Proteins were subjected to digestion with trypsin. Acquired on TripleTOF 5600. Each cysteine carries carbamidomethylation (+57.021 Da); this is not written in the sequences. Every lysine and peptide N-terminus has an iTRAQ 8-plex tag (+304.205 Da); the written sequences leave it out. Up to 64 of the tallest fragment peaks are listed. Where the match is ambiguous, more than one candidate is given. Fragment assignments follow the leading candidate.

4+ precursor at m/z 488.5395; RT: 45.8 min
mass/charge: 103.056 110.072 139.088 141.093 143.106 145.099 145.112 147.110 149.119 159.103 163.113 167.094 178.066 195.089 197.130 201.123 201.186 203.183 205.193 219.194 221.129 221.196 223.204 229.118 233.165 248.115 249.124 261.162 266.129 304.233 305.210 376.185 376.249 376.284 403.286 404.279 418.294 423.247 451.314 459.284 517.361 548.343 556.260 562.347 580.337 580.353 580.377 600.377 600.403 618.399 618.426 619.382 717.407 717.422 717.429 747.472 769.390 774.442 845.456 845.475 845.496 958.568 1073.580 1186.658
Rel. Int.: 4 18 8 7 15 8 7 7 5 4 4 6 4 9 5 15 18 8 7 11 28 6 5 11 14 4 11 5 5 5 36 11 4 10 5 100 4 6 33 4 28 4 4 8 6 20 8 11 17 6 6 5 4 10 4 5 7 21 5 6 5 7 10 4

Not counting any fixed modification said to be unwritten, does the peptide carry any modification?
None to report.

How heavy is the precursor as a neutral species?
1950.129 Da, from (m/z − 1.00728) × 4.

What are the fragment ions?
Imm-H (110.072), internal GH (195.089), internal ID-CO (201.123), internal TF-CO (221.129), internal ID (229.118), internal TF (249.124), intact tag (305.210), internal FID (376.185), a1 (376.284), b1 (404.279), y5 2+ (423.247), y1 (451.314), b2 (517.361), y2-H2O (562.347), y2 (580.353), b3-H2O (600.403), b3 (618.399), y3 (717.422), b4-H2O (747.472), y4 (774.442), y5 (845.475), y6 (958.568), y7 (1073.580), y8 (1186.658)

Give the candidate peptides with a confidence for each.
{"VITFIDLAGHEK": "secure, 99%"}